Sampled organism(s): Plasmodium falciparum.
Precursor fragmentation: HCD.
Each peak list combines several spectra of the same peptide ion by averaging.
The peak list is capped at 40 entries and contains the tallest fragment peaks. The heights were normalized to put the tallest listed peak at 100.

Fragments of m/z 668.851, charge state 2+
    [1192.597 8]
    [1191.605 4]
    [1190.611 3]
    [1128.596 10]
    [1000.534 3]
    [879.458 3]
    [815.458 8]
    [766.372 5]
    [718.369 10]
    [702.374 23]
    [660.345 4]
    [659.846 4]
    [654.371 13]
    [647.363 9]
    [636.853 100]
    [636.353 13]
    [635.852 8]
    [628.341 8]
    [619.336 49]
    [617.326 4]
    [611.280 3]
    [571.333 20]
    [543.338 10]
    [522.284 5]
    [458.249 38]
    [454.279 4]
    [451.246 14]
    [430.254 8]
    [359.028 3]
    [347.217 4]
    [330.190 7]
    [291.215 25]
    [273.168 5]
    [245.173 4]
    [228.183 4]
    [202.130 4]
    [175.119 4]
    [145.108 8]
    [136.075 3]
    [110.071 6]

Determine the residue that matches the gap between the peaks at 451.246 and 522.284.
The step is 71.038; alanine (A) has residue mass 71.037 and matches it.

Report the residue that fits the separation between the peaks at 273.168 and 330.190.
Gap of 57.022 observed, consistent with residue mass 57.021 for glycine (G).

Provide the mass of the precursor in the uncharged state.
With 1.00728 as the proton mass, (m/z − 1.00728) × 2 = 1335.687 Da.

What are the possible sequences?
[+144.1021]-GAGQIM[+15.9949]PAC[+57.0215]K[+144.1021]
Estimated probability: 99%

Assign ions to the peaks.
m/z 145.108: whole tag
m/z 202.130: b1
m/z 245.173: a2
m/z 273.168: b2
m/z 291.215: y1
m/z 330.190: b3
m/z 430.254: a4
m/z 451.246: y2
m/z 458.249: b4
m/z 522.284: y3
m/z 543.338: a5
m/z 571.333: b5
m/z 619.336: y4
m/z 636.853: prec-CH4SO 2+
m/z 654.371: b6-CH4SO
m/z 659.846: prec-H2O 2+
m/z 660.345: prec-NH3 2+
m/z 702.374: y5-CH4SO
m/z 718.369: b6
m/z 766.372: y5
m/z 815.458: y6-CH4SO
m/z 879.458: y6
m/z 1000.534: y8-CH4SO